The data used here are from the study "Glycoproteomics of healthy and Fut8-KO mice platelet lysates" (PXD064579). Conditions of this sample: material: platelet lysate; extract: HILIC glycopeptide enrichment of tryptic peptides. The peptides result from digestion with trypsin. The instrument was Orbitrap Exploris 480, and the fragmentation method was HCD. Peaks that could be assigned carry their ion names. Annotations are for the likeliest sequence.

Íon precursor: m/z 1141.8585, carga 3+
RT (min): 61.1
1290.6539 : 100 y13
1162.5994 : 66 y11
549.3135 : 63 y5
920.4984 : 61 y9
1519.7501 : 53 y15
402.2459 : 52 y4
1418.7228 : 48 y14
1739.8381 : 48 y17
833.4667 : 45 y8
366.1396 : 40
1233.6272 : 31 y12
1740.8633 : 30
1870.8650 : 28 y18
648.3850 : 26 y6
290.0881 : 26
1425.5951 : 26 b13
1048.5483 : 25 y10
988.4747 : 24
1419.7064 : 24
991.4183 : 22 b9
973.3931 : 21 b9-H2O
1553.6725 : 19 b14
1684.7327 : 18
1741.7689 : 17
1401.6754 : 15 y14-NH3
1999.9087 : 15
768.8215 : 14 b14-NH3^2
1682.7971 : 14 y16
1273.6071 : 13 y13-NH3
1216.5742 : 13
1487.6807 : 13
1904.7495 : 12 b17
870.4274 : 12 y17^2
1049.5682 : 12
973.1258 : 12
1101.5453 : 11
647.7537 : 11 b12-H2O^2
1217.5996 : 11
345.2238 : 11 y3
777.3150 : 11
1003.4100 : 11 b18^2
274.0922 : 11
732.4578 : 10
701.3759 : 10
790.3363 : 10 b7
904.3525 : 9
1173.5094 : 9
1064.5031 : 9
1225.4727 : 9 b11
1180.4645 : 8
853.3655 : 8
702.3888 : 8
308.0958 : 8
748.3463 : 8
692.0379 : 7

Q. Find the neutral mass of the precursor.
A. Take the m/z, subtract 1.00728, multiply what remains by 3, and you get 3422.554 Da.

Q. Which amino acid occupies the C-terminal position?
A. The residue is arginine (R).

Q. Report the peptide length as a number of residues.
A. Residue count: 32.

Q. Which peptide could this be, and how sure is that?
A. LGTDKC(+57.02)DNSSM(+15.99)SLQMGYTQGANQSGQVFGLGR (fairly high)

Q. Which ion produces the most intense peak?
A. The signal at m/z 1290.6539 corresponds to y13, namely the last 13 residues (GANQSGQVFGLGR), charge 1+.

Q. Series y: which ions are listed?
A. y3, y4, y5, y6, y8, y9, y10, y11, y12, y13, y14, y15, y16, y17 and y18.